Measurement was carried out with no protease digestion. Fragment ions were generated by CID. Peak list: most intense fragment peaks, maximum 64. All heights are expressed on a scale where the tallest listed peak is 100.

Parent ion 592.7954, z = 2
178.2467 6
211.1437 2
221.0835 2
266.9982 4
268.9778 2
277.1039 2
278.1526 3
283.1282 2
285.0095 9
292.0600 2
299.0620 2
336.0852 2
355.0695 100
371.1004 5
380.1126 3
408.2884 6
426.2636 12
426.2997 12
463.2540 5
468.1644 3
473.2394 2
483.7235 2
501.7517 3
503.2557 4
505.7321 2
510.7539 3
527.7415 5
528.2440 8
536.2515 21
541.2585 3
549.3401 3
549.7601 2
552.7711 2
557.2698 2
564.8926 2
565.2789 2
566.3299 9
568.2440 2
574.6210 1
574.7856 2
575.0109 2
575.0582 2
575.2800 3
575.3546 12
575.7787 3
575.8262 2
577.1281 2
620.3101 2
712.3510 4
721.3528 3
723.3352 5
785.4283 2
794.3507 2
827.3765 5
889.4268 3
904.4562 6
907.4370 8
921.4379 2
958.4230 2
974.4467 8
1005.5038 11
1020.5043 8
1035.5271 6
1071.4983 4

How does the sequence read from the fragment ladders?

With m/z 592.7954 and charge 2+, the precursor has a neutral mass of 1183.576 Da.

y series from the C-terminal end, starting value H2O + H+ (19.018):
y2 278.1526: +259.1348 = a gap that fits K + M (order open)
y4 565.2789: +287.1263 = a gap that fits M + R, or T + W (order open)
y5 712.3510: +147.0721 = F
y6 827.3765: +115.0255 = D
y7 974.4467: +147.0702 = F
y8 1071.4983: +97.0516 = P
From the last y ion up to MH+: 113.09 = L/I

b-ion series, N-terminus onward, starting at 1.007 (a proton):
b2 211.1437: +210.1364 = a gap that fits L/I + P (order open)
b4 473.2394: +262.0957 = a gap that fits D + F, or M + M (order open)
b5 620.3101: +147.0707 = F
b6 721.3528: +101.0427 = T
b7 907.4370: +186.0842 = W
b8 1035.5271: +128.0901 = K
Taking water and the last b ion from MH+ leaves 131.05 = M

For the matched peptide, LPFDFTWKM, the calculated mass is 1183.574 Da. Note that the steps do not separate L from I.

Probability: 99%
Peak identities:
b2 211.14
y2 278.15
b4 473.24
y8-NH3 2+ 527.74
y8 2+ 536.25
y4 565.28
b5 620.31
y5 712.35
b6 721.35
internal-PFDFTW 794.35
y6 827.38
b7-H2O 889.43
b7 907.44
y7 974.45
b8 1035.53
y8 1071.50